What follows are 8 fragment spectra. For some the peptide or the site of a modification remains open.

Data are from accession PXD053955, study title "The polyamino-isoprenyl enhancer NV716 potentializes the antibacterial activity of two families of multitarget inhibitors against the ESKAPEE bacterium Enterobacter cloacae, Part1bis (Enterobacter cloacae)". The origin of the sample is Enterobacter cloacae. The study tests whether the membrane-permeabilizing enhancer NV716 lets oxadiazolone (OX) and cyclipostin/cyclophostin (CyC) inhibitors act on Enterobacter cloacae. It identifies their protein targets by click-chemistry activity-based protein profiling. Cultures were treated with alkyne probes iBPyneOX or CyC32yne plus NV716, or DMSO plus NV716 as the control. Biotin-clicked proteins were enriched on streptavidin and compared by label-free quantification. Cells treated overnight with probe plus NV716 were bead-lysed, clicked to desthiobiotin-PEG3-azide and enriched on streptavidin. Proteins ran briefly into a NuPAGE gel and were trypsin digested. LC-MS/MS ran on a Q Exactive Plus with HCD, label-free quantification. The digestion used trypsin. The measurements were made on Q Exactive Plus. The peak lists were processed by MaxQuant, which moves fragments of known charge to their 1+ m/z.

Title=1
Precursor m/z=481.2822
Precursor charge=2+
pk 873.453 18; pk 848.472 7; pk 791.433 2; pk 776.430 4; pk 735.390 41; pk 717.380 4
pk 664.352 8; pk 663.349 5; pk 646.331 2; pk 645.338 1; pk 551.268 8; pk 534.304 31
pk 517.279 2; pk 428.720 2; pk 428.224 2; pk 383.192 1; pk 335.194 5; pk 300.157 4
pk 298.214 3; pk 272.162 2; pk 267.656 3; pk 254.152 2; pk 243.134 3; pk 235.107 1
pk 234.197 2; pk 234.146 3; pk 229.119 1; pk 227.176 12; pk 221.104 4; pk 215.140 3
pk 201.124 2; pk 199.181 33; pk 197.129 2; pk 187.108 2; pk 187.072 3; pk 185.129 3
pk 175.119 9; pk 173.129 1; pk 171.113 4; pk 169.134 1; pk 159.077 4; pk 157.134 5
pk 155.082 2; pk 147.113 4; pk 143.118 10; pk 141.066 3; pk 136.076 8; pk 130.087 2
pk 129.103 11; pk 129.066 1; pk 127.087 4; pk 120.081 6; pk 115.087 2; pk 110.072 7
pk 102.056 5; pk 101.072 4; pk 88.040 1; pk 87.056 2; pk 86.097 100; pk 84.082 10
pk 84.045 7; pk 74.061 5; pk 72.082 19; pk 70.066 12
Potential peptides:
1. LLALSETSK [0.99]
Elemental formula: C42H76N10O15
Mass error: +0.7 ppm
Organism: Enterobacter cloacae
Annotated peaks: 74.061 is Imm-T | 84.045 is Imm-E-H2O | 84.082 is Imm-K-NH3 | 86.097 is Imm-L/I | 102.056 is Imm-E | 129.103 is y1-H2O | 130.087 is y1-NH3 | 147.113 is y1 | 157.134 is int LA-CO | 173.129 is int LS-CO | 185.129 is int LA | 199.181 is a2 | 201.124 is int LS | 227.176 is b2 | 234.146 is y2 | 254.152 is int ALS-H2O | 272.162 is int ALS | 298.214 is b3 | 335.194 is y3 | 551.268 is y5 | 664.352 is y6 | 717.380 is y7-H2O | 735.390 is y7 | 848.472 is y8

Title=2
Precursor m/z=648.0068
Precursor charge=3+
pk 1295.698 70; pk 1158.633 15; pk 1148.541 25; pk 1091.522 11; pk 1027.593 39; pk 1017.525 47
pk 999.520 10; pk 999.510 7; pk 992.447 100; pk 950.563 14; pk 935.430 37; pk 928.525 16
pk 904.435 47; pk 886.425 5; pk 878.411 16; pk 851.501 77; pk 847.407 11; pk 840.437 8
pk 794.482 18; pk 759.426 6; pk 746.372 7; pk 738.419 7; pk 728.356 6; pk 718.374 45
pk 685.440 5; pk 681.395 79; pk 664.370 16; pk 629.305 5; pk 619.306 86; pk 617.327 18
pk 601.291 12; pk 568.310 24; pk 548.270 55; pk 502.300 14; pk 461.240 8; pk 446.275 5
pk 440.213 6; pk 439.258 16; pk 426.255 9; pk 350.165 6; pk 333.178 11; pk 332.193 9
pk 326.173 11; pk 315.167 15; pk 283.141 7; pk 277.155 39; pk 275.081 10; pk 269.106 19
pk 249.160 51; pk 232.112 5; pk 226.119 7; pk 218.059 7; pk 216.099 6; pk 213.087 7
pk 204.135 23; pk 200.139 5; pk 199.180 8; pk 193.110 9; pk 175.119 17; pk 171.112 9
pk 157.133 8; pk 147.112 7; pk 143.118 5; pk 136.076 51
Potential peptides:
1. KNPDLIIGVGGC[Carbamidomethyl]VASQEGK [0.99]
Elemental formula: C82H140N24O28S
Mass error: -0.2 ppm
Organism: Enterobacter cloacae
Annotated peaks: 143.118 is int IG-CO | 147.112 is y1 | 171.112 is int IG | 204.135 is y2 | 213.087 is int PD | 216.099 is int SQ | 218.059 is int GC[Carbamidomethyl] | 226.119 is b2-NH3 | 275.081 is int GGC[Carbamidomethyl] | 315.167 is y3-H2O | 326.173 is int PDL | 332.193 is b6-H2O++ | 333.178 is y3 | 426.255 is b8++ | 439.258 is int PDLI | 440.213 is int NPDL | 461.240 is y4 | 548.270 is y5 | 568.310 is b5 | 601.291 is y6-H2O | 619.306 is y6 | 664.370 is b6-NH3 | 681.395 is b6 | 718.374 is y7 | 794.482 is b7 | 851.501 is b8 | 878.411 is y8 | 935.430 is y9 | 950.563 is b9 | 992.447 is y10 | 1091.522 is y11 | 1148.541 is y12

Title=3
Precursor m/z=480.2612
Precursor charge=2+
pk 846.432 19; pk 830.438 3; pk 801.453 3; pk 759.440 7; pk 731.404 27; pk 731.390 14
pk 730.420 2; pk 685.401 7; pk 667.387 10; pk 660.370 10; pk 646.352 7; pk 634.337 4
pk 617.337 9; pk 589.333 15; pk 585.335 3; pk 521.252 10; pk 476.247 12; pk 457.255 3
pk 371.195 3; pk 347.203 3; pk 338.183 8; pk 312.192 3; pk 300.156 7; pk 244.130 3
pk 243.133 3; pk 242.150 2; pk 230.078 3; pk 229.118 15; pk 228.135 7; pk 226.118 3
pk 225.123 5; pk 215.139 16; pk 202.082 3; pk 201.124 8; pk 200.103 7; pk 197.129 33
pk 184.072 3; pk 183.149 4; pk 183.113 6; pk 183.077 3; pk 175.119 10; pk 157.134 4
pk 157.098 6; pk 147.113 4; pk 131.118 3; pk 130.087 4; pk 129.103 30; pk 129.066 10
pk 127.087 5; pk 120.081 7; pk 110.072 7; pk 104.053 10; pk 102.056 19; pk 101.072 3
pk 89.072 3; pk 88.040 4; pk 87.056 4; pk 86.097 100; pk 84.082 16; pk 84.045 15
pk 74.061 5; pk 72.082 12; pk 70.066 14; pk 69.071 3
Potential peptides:
1. IDAAIEATR [0.99]
Elemental formula: C40H70N12O15
Mass error: -0.5 ppm
Annotated peaks: 74.061 is Imm-T | 84.045 is Imm-E-H2O | 86.097 is Imm-L/I | 88.040 is Imm-D | 102.056 is Imm-E | 175.119 is y1 | 201.124 is a2 | 229.118 is b2 | 300.156 is b3 | 347.203 is y3 | 371.195 is b4 | 476.247 is y4 | 589.333 is y5 | 660.370 is y6 | 731.404 is y7 | 846.432 is y8

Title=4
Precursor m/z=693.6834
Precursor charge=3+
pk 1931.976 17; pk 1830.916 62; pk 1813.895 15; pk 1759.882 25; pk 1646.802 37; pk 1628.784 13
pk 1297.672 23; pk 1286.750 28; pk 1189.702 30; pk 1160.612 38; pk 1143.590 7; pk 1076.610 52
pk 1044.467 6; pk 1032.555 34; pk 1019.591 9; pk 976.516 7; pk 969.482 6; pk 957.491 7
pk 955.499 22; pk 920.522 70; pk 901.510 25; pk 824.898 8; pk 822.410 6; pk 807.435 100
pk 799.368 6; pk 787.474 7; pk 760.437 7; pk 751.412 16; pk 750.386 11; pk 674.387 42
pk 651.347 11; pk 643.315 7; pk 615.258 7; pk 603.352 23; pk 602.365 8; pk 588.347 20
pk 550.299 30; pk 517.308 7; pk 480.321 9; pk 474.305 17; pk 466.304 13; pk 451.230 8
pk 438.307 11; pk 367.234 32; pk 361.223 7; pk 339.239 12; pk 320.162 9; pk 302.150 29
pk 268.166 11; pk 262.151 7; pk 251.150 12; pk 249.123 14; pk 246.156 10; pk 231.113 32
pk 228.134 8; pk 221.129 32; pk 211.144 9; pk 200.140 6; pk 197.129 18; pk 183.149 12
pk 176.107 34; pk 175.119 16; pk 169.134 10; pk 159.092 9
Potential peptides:
1. FTALFDSHQMNIAELVSR [0.99]
Elemental formula: C92H143N25O28S
Mass error: +1.4 ppm
Annotated peaks: 175.119 is y1 | 200.140 is int NI-CO | 221.129 is a2 | 228.134 is int NI | 231.113 is b2-H2O | 249.123 is b2 | 262.151 is y2 | 302.150 is b3-H2O | 320.162 is b3 | 361.223 is y3 | 474.305 is y4 | 603.352 is y5 | 674.387 is y6 | 787.474 is y7 | 901.510 is y8 | 957.491 is y17-H2O++ | 1032.555 is y9 | 1143.590 is y10-NH3 | 1160.612 is y10 | 1297.672 is y11 | 1628.784 is y14-H2O | 1646.802 is y14 | 1759.882 is y15 | 1813.895 is y16-NH3 | 1830.916 is y16 | 1931.976 is y17

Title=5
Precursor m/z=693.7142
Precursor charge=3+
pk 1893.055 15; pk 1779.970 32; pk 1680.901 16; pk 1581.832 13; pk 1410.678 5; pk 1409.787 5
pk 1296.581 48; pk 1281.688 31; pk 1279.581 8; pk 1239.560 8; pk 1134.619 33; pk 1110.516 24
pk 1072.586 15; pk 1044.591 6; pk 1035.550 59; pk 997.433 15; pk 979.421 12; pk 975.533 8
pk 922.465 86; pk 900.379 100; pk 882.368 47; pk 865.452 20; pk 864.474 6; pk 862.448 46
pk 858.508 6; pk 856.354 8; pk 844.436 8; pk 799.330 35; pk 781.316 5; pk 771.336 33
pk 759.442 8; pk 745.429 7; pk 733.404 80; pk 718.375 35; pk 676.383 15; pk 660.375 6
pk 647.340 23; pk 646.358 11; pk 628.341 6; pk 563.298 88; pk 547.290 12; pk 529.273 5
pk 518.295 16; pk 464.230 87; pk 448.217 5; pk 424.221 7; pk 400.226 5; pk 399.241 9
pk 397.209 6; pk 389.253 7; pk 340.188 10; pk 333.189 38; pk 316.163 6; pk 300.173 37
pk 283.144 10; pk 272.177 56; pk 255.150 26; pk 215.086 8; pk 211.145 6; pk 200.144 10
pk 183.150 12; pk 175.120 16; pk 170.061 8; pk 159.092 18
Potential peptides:
1. WLVVGDKFVLGFAEETLR [0.99]
Elemental formula: C99H151N23O26
Mass error: +0.3 ppm
Annotated peaks: 159.092 is Imm-W | 175.120 is y1 | 272.177 is a2 | 300.173 is b2 | 389.253 is y3 | 399.241 is b3 | 424.221 is y7-H2O++ | 518.295 is y4 | 647.340 is y5 | 718.375 is y6 | 865.452 is y7 | 922.465 is y8 | 1035.550 is y9 | 1044.591 is b9 | 1134.619 is y10 | 1281.688 is y11 | 1409.787 is y12 | 1581.832 is y14 | 1680.901 is y15 | 1779.970 is y16 | 1893.055 is y17

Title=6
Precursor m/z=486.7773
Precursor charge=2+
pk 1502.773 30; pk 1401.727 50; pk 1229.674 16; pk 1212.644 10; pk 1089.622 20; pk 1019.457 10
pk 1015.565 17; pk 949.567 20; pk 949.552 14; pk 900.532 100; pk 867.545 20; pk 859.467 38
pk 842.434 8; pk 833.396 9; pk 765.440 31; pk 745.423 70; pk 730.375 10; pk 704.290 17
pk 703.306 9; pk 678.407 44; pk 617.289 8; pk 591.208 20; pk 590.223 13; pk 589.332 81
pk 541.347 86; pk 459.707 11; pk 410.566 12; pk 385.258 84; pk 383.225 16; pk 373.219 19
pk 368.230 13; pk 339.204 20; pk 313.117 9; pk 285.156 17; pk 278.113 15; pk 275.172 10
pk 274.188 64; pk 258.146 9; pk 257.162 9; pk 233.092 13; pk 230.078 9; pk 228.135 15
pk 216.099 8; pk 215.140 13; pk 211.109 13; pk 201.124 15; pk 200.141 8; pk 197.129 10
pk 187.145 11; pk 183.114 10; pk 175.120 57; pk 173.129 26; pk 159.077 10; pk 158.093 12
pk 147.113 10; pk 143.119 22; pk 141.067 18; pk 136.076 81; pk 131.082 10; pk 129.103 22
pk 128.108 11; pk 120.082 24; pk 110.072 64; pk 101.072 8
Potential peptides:
1. INGVTVDVR [0.99]
Elemental formula: C41H73N13O14
Mass error: +0.1 ppm
Organism: Enterobacter cloacae
Annotated peaks: 158.093 is y1-NH3 | 175.120 is y1 | 200.141 is a2 | 211.109 is b2-NH3 | 228.135 is b2 | 257.162 is a3 | 258.146 is int GVT | 274.188 is y2 | 285.156 is b3 | 373.219 is y7++ | 589.332 is y5 | 745.423 is y7 | 842.434 is y8-NH3 | 859.467 is y8

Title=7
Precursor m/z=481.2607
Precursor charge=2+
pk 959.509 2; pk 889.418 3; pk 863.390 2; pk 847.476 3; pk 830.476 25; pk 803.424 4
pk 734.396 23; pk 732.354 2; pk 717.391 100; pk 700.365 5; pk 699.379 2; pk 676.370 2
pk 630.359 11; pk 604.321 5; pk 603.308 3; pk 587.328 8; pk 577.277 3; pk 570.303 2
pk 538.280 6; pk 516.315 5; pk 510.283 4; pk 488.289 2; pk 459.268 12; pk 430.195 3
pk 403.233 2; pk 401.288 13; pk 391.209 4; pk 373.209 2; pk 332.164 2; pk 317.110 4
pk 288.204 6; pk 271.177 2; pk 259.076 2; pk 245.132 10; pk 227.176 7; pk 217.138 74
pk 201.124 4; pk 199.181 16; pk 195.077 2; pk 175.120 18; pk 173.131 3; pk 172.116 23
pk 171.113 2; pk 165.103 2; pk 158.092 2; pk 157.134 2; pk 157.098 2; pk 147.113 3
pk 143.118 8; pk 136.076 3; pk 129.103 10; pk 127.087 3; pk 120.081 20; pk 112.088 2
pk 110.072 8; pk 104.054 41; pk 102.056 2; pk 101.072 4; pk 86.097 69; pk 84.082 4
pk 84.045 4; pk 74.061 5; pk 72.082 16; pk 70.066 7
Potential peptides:
1. MLSNDILR [0.50]
2. MISNDILR [0.50]
I/L variants: identical fragment masses.
Annotated peaks (top candidate): 86.097 is Imm-L/I | 104.054 is Imm-M | 112.088 is Imm-R-NH3 | 158.092 is y1-NH3 | 173.131 is int LS-CO | 175.120 is y1 | 199.181 is int IL-CO | 201.124 is int LS | 217.138 is a2 | 227.176 is int IL | 245.132 is b2 | 271.177 is y2-NH3 | 288.204 is y2 | 317.110 is int SND | 332.164 is b3 | 401.288 is y3 | 430.195 is int LSND | 516.315 is y4 | 630.359 is y5 | 699.379 is y6-H2O | 700.365 is y6-NH3 | 717.391 is y6 | 830.476 is y7

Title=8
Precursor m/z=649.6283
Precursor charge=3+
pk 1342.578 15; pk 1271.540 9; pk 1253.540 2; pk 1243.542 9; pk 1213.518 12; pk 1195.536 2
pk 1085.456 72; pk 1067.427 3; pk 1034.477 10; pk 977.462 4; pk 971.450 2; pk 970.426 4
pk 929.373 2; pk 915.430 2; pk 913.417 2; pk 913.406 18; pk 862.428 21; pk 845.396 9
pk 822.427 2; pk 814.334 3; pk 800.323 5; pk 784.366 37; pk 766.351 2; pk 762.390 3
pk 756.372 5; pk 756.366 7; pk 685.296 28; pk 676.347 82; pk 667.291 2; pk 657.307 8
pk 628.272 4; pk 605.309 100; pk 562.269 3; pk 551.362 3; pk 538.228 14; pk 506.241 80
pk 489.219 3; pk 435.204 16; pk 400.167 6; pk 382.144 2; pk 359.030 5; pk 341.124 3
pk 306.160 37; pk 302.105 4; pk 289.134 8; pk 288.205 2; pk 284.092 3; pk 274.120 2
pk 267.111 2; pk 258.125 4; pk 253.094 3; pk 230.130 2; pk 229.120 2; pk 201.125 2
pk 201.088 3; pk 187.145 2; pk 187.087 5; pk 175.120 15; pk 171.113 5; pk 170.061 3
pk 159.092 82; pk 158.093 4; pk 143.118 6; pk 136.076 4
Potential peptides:
1. GVEHDFVEGDWAVAEMR [0.99]
Elemental formula: C85H123N23O28S
Mass error: +0.1 ppm
Organism: Enterobacter cloacae
Annotated peaks: 143.118 is int AV-CO | 158.093 is y1-NH3 | 159.092 is Imm-W | 171.113 is int AV | 175.120 is y1 | 201.088 is int AE | 201.125 is int VE-CO | 229.120 is int VE | 230.130 is int WA-CO | 253.094 is int HD | 258.125 is int WA | 267.111 is int EH | 289.134 is y2-NH3 | 306.160 is y2 | 435.204 is y3 | 506.241 is y4 | 538.228 is b5 | 605.309 is y5 | 667.291 is b6-H2O | 676.347 is y6 | 685.296 is b6 | 756.372 is a7 | 766.351 is b7-H2O | 784.366 is b7 | 845.396 is y7-NH3 | 862.428 is y7 | 913.406 is b8 | 970.426 is b9 | 977.462 is y8 | 1034.477 is y9 | 1085.456 is b10 | 1243.542 is a11 | 1271.540 is b11 | 1342.578 is b12